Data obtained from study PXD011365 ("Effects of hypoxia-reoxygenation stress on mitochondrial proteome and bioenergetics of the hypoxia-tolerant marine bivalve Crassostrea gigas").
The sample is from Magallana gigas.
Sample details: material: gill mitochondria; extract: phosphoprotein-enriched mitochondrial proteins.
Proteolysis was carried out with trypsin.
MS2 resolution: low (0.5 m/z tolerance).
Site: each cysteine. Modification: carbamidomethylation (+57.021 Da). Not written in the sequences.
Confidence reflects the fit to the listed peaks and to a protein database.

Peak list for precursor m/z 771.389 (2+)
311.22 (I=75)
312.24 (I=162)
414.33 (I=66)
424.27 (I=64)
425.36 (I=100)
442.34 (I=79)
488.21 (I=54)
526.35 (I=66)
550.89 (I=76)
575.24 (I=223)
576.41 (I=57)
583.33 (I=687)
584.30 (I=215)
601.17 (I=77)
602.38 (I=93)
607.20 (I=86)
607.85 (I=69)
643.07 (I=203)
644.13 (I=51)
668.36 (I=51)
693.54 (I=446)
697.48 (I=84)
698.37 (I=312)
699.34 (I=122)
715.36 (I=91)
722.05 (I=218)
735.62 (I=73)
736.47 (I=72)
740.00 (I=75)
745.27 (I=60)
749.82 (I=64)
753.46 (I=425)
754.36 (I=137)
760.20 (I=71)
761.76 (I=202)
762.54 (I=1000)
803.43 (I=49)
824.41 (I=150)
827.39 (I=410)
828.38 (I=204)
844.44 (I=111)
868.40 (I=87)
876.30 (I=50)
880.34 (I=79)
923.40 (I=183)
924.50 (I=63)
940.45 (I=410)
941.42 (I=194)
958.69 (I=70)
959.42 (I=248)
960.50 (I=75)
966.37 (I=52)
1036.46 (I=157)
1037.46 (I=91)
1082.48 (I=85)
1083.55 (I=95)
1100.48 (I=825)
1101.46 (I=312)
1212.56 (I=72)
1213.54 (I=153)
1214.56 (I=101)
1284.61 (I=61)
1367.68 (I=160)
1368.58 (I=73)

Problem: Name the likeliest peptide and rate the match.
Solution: GVTALCLEDGTIHR
ID confidence: confident

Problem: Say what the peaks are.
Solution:
mz,ion
312.24,y2 +HR
425.36,y3 +I
526.35,y4 +T
583.33,y5 +G
698.37,y6 +D
827.39,y7 +E
940.45,y8 +L
1100.48,y9 +C
550.89,y9++
1213.54,y10 +L
607.20,y10++
1284.61,y11 +A
643.07,y11++
693.54,y12++ +T
442.34,b5
602.38,b6 +C
715.36,b7 +L
844.44,b8 +E
959.42,b9 +D
1367.68,b13
923.40,y8-NH3
1082.48,y9-H2O
1083.55,y9-NH3
311.22,b4-H2O
424.27,b5-H2O
1212.56,b12-H2O
762.54,precursor-H2O++
699.34,y6 13C
828.38,y7 13C
924.50,y8-NH3 13C
960.50,b9 13C
1101.46,y9 13C
1214.56,y10 13C